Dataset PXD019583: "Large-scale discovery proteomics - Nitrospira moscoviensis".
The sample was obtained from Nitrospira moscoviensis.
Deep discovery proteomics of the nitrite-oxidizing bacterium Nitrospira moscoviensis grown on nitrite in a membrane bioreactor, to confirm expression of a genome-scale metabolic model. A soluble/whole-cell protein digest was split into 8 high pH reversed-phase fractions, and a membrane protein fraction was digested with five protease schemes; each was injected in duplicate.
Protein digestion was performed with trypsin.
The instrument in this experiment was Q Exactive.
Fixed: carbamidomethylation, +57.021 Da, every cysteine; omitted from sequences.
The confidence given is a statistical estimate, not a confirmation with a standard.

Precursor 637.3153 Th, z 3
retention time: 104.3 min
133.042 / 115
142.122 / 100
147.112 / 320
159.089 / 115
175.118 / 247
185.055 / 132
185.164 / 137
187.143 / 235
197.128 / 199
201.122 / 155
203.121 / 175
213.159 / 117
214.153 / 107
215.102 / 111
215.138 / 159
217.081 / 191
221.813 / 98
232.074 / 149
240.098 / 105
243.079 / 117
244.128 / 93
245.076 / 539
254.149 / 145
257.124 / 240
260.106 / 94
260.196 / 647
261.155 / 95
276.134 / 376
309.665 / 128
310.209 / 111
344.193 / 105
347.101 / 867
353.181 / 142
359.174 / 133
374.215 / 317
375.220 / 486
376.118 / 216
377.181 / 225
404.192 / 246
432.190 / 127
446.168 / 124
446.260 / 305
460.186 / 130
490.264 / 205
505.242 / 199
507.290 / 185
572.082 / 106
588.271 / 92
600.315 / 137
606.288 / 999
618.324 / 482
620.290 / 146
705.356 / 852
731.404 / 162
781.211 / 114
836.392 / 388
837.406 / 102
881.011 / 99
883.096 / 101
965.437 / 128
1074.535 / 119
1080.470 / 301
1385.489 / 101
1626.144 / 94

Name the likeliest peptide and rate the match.
ITFQQLVDEMVCADLK
Estimated probability: 99%
Close rivals: none found

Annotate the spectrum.
imm. C(cam)	133.042
y1+	147.112
internal LV-CO	185.164
a2+	187.143
b2-H2O+	197.128
internal LV	213.159
internal VD	215.102
b2+	215.138
internal DE-CO	217.081
internal CA	232.074
internal DE	245.076
internal QQ	257.124
internal VC	260.106
y2+	260.196
internal FQ	276.134
b3-H2O+	344.193
internal CAD	347.101
y6++	353.181
y3+	375.220
internal DEM	376.118
internal TFQ	377.181
internal FQQ	404.192
internal VCAD	446.168
y4+	446.260
internal CADL	460.186
b4+	490.264
y5-H2O+	588.271
b5-H2O+	600.315
y5+	606.288
b5+	618.324
y6+	705.356
b6+	731.404
y7+	836.392
y8+	965.437
b9+	1074.535
y9+	1080.470

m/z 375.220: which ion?
m/z 375.220 is assigned as y3+, that is, the last 3 residues (DLK), charge 1+.

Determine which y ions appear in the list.
y1, y2, y3, y4, y5, y6, y7, y8 and y9.

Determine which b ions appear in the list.
b2, b4, b5, b6 and b9.